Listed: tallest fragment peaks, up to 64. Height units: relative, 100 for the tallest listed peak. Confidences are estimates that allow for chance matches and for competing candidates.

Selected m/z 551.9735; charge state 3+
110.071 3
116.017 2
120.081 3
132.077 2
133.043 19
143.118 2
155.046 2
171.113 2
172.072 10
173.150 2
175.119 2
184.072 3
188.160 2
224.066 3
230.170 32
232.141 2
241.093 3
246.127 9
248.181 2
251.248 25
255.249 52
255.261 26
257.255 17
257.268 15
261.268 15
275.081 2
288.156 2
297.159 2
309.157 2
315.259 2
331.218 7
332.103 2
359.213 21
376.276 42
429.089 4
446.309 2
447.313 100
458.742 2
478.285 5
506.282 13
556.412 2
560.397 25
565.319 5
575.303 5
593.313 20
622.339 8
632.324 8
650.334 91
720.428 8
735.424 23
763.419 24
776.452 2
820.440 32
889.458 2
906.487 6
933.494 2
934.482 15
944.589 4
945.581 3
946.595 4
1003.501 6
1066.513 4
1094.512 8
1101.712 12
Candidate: (tmt)-EFSGLGNC(cam)LAK(tmt) [very strong]
Theoretical neutral mass: 1652.8962 Da
Bonds covered: 10 of 10
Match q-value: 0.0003
Fragment assignments:
110.071 3 ?
116.017 2 ?
120.081 3 imm. F
132.077 2 ?
133.043 19 imm. C(cam)
143.118 2 internal-GL-28
155.046 2 ?
171.113 2 internal-GL
172.072 10 internal-GN
173.150 2 ?
175.119 2 ?
184.072 3 ?
188.160 2 ?
224.066 3 ?
230.170 32 whole tag
232.141 2 ?
241.093 3 ?
246.127 9 ?
248.181 2 ?
251.248 25 ?
255.249 52 ?
255.261 26 ?
257.255 17 ?
257.268 15 ?
261.268 15 ?
275.081 2 internal-NC(cam)
288.156 2 ?
297.159 2 ?
309.157 2 ?
315.259 2 ?
331.218 7 a1
332.103 2 internal-GNC(cam)
359.213 21 b1
376.276 42 y1
429.089 4 ?
446.309 2 ?
447.313 100 y2
458.742 2 ?
478.285 5 a2
506.282 13 b2
556.412 2 ?
560.397 25 y3
565.319 5 a3
575.303 5 b3-18
593.313 20 b3
622.339 8 a4
632.324 8 b4-18
650.334 91 b4
720.428 8 y4
735.424 23 a5
763.419 24 b5
776.452 2 ?
820.440 32 b6
889.458 2 ?
906.487 6 a7
933.494 2 ?
934.482 15 b7
944.589 4 ?
945.581 3 ?
946.595 4 ?
1003.501 6 ?
1066.513 4 a8
1094.512 8 b8
1101.712 12 ?

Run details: Sampled organism(s): Cyprinodon variegatus. Sample details: run type: fraction series; material: liver; sex: male; TMT mix: 5 ethinyl estradiol 100 ng/L pools and 5 solvent control (DMSO) pools; time: 7 days exposure. Enzyme: trypsin. MS instrument: LTQ Orbitrap Elite.